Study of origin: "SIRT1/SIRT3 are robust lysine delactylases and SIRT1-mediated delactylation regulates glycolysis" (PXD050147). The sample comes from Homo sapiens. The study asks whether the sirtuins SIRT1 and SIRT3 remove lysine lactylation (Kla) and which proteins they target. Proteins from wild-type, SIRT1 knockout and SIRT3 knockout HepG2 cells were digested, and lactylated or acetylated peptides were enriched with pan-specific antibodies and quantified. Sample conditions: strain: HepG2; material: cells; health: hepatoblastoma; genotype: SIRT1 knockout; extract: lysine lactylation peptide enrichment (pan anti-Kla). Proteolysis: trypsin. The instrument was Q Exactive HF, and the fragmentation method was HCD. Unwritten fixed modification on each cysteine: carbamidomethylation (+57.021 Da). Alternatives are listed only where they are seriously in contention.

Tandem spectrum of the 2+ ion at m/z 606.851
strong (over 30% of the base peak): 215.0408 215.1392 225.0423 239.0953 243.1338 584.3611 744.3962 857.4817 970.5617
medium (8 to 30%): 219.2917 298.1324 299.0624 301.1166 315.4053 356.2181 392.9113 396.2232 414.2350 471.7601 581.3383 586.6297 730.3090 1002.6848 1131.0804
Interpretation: LELLYK[+72.0211]SFK
P(correct): 0.80
Other contenders: LELLYKSFK[+72.0211], probability 0.05
The site of the modification is ambiguous.
Protein's organism: Homo sapiens
Identified fragments (first sequence): 243.1338 is b2 | 215.1392 is a2 | 744.3962 is y5 | 857.4817 is y6 | 970.5617 is y7 | 581.3383 is y4 | 356.2181 is b3